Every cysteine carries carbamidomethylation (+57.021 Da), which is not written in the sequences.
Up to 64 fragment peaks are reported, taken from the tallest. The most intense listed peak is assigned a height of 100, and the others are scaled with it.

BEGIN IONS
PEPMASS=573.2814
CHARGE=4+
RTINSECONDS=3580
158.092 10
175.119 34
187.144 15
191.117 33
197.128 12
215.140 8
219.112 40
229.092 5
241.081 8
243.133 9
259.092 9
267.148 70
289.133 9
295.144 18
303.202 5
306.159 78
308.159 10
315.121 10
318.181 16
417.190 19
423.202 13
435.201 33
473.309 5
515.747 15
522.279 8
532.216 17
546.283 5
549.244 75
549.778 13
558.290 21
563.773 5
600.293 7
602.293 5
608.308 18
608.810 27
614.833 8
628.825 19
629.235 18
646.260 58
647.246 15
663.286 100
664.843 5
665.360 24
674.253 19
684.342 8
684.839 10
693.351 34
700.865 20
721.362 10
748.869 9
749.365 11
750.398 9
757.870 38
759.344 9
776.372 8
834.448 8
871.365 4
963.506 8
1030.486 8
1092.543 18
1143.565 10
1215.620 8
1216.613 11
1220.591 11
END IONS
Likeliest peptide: FFQK[GG]NNHLIEEINNEMR [0.99]
Modified residues: a diglycine remnant of ubiquitin on K4 | Formula: C99H152N30O31S | Precursor error: +0.2 ppm | Source protein: Protein mono-ADP-ribosyltransferase PARP14 (Parp14, Q2EMV9) | Residues: 332-348 | Protein's organism: Mus musculus | Observed mass: 2289.096 Da
Peak identities:
* 158.092 = y1-NH3+
* 175.119 = y1+
* 215.140 = internal IE-CO
* 229.092 = internal NN
* 241.081 = internal EE-H2O
* 243.133 = internal IE
* 259.092 = internal EE
* 267.148 = a2+
* 289.133 = y2-NH3+
* 295.144 = b2+
* 306.159 = y2+
* 417.190 = y3-H2O+
* 423.202 = b3+
* 435.201 = y3+
* 515.747 = b7++
* 532.216 = y4-NH3+
* 549.244 = y4+
* 563.773 = b8-NH3++
* 628.825 = b9++
* 646.260 = y5-NH3+
* 663.286 = y5+
* 684.342 = b10-H2O++
* 684.839 = b10-NH3++
* 693.351 = b10++
* 748.869 = b11-H2O++
* 749.365 = b11-NH3++
* 757.870 = b11++
* 759.344 = y6-NH3+
* 776.372 = y6+
* 1030.486 = b7+
* 1143.565 = b8+

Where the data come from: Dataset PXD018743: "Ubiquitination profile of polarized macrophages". Sampled organism(s): Mus musculus. Urea lysis, DTT reduction, iodoacetamide alkylation, trypsin digestion, C18 desalting, K-ε-GG antibody enrichment (PTMScan); nanoLC on 30 cm C18 column, Q Exactive Plus data-dependent top 10, positive mode. Sample conditions: material: macrophages; treatment: lipopolysaccharide; extract: K-ε-GG ubiquitin remnant peptide enrichment. The digesting enzyme was trypsin. Method used for fragmentation: HCD.